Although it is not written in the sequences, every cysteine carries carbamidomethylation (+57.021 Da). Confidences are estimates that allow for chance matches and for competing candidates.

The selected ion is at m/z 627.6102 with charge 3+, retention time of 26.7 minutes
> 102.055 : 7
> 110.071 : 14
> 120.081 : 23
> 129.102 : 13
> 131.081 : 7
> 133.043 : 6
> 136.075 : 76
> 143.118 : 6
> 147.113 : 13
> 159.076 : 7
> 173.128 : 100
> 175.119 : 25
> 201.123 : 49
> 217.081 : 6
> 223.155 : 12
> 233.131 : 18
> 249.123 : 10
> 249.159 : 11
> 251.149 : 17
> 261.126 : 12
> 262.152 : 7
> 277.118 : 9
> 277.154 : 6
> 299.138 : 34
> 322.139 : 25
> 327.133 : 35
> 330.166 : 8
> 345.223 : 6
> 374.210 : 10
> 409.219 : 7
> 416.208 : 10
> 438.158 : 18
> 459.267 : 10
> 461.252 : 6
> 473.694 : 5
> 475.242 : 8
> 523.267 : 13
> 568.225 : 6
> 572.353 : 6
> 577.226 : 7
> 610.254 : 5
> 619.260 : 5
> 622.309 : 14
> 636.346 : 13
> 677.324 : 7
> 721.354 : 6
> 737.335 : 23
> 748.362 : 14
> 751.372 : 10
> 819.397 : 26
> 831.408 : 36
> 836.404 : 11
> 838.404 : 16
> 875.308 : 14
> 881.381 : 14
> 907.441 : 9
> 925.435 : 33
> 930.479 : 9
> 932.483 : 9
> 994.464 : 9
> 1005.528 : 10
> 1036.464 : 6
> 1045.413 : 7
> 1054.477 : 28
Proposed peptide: CNYHNADVAVDFYHR
Chance of being right: 99%
Modified residues: only the fixed ones | Molecular formula: C82H113N25O25S | Bonds covered: 7 of 14
Peak annotations: 175.119 is y_1 | 475.242 is y_3 | 622.309 is y_4 | 737.335 is y_5 | 836.404 is y_6 | 907.441 is y_7 | 875.308 is b_7 | 438.158 is b_7²⁺ | 1045.413 is b_9 | 133.043 is a_1 | 110.071 is Imm-H | 120.081 is Imm-F | 136.075 is Imm-Y

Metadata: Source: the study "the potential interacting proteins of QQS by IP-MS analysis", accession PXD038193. The sample is from Arabidopsis thaliana. The sample: material: anthers; time: flower stage 12-15; genotype: QQS overexpression (35S:QQS-Flag); extract: anti-FLAG immunoprecipitation. Cleaved with trypsin. Note that the data were acquired on LTQ with HCD fragmentation.